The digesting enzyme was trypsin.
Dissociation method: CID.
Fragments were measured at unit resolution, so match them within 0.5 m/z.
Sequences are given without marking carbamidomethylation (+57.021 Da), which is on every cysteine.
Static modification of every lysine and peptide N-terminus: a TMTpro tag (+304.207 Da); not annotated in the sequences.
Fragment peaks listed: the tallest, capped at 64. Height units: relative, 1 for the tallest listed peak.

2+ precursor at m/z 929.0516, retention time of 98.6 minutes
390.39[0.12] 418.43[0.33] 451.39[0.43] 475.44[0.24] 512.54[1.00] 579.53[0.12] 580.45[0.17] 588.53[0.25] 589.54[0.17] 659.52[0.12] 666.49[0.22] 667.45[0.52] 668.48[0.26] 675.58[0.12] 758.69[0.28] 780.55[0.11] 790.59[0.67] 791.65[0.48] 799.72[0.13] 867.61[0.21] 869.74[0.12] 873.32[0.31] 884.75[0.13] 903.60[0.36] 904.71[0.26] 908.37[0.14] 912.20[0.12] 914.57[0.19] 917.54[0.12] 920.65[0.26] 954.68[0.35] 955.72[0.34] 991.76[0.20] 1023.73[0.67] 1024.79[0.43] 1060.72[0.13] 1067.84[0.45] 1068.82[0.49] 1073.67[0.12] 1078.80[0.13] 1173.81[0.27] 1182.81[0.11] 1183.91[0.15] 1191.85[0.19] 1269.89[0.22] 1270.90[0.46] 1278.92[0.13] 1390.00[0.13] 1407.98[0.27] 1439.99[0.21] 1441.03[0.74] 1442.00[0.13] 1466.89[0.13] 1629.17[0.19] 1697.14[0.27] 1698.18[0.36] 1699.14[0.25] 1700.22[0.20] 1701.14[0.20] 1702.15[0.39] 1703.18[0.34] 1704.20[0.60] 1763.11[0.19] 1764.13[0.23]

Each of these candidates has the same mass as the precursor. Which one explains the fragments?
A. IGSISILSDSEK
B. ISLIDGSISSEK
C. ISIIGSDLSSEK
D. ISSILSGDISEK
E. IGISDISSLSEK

Candidate E. Matched b and y ions per candidate: 9 for A, 8 for B, 6 for C, 6 for D and 16 for E.

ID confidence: high
Fragment matches: 390.39 [a1], 418.43 [b1], 451.39 [y1], 475.44 [b2], 580.45 [y2], 588.53 [b3], 667.45 [y3], 668.48 [y3 13C], 675.58 [b4], 780.55 [y4], 790.59 [b5], 867.61 [y5], 903.60 [b6], 904.71 [b6 13C], 954.68 [y6], 1067.84 [y7], 1182.81 [y8], 1269.89 [y9], 1439.99 [y11]